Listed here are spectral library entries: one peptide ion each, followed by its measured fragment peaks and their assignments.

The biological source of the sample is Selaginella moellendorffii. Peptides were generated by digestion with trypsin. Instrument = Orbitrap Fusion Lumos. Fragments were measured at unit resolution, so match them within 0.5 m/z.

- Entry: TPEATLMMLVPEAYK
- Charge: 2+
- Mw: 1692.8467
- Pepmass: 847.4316
m/z	RA	Ion
595.5	16	b6-H2O
607.5	100	y5
608.5	17	y5 13C
613.5	12	b6
663.7	10
673.9	14
689.6	11
706.6	60	y6
707.5	16	y6 13C
726.3	58
744.5	28	b7
752.9	13
756.9	11
761.8	24
800.8	11
802.7	19
803.7	17
809.6	22
815.8	11
816.8	10
819.7	41	y7
820.8	19	y7 13C
829.0	18
829.8	35
830.8	10
835.0	20
835.8	22
837.8	12
838.6	19	parent-H2O^2
857.6	11	b8-H2O
875.6	16	b8
924.7	19
931.8	14
932.9	11
950.8	43	y8
951.7	18	y8 13C
953.8	16
960.7	11
970.8	22	b9-H2O
980.6	16
984.0	13
986.8	12
988.8	48	b9
989.7	19	b9 13C
994.4	12
1003.8	11
1017.7	20
1025.8	19
1032.8	17
1033.8	12
1035.0	12
1037.9	14
1039.9	15
1069.8	19	b10-H2O
1081.8	69	y9
1082.7	28	y9 13C
1087.8	57	b10
1088.8	27	b10 13C
1145.9	17
1146.8	11
1194.8	28	y10
1267.0	11
1295.9	20	y11
1346.9	11
//
Confidence: confident

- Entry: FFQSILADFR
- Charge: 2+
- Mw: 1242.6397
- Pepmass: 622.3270
m/z	RA	Ion
246.3	3
267.2	6	a2
295.2	6	b2
322.3	41	y2
323.2	6
330.3	3
359.4	3
423.3	11	b3
437.4	17	y3
466.6	10	y8-H2O^2
475.5	16	y8^2
477.4	6
492.5	4	b4-H2O
498.5	3
508.4	36	y4
509.4	8	y4 13C
510.4	6	b4
516.5	5
544.0	100
549.1	6	y9^2
573.6	4
577.5	4
581.9	3
588.5	4
590.5	3
592.5	4
595.5	8	a5
600.7	5
602.5	3
603.5	5	y5-H2O
604.7	11
605.5	34	b5-H2O
606.5	8
608.6	3
610.1	23
610.8	6
612.8	14
613.7	35	parent-H2O^2
718.5	8	b6-H2O
719.6	4
729.6	7
734.6	10	y6
735.6	6	y6 13C
736.6	23	b6
737.7	6	b6 13C
773.5	4
789.7	4	b7-H2O
790.7	3
801.6	3
802.7	3
807.6	9	b7
808.6	4	b7 13C
821.7	38	y7
822.7	13	y7 13C
825.5	3
842.8	4
886.8	4
922.7	7	b8
949.8	28	y8
950.7	10	y8 13C
981.8	5
999.9	11
1070.8	4
1086.9	4
//
Confidence: confident

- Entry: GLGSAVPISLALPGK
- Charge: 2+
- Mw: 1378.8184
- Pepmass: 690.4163
m/z	RA	Ion
301.2	10	y3
341.3	4
368.3	3	b5-H2O
414.5	3	y4
439.4	3
444.4	18
445.4	13
446.4	3
449.4	3
457.4	5	a6
467.4	21	b6-H2O or y5-H2O
485.4	19	b6 or y5
569.8	3
576.1	4
598.3	3
603.4	8
604.5	3
605.5	3
609.7	11
614.6	6
615.7	6
626.3	3
627.5	3
661.7	3
670.1	3
672.7	6
675.6	4
678.0	7
679.1	4
680.9	8
681.7	18	parent-H2O^2
745.6	3
750.8	10
757.8	3
763.7	3
764.6	4	b9-H2O
772.2	4
799.6	3
808.3	24
809.1	4
855.5	3
864.8	30
865.7	9
895.8	100	y9
896.8	36	y9 13C
915.6	4
916.7	5
917.7	5
921.4	30
922.2	8
933.7	5
934.7	16
935.6	10
936.7	3
949.8	4
966.8	6	b11
978.4	5
994.9	14	y10
995.8	6	y10 13C
1061.9	5	b12-H2O
1065.9	4	y11
1079.9	23	b12
1080.9	10	b12 13C
1090.8	3
//
Confidence: confident

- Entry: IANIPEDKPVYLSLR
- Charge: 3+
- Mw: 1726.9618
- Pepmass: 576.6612
m/z	RA	Ion
299.2	4	b3
343.3	2
375.4	4	y3
384.4	9	a4
385.3	1
412.3	10	b4
413.3	3	b4 13C
414.3	2
424.6	2
440.1	1
486.5	3
488.4	5
489.7	2
490.5	1
503.5	2
514.0	3
520.1	2
527.4	4
539.3	4
545.2	1
546.2	3
550.6	1
552.9	2
558.2	2
558.9	1
559.5	2
561.4	2
562.6	2
566.0	2
567.6	7
568.7	7
569.6	3
570.6	3
616.5	1
620.5	1
621.4	2
628.4	7
640.9	1
651.5	5	y5
652.5	2	y5 13C
659.2	100	y11^2
660.0	21
660.9	2
666.6	2
677.4	2
678.3	3
707.4	2
715.8	7
716.6	2
721.2	2
728.8	4
741.6	2
750.7	4	y6
771.2	1
772.8	37	y13^2
773.7	7
808.4	7
809.4	2
812.7	2
813.8	2
823.7	2
854.7	1
881.7	1
901.7	3
//
Confidence: confident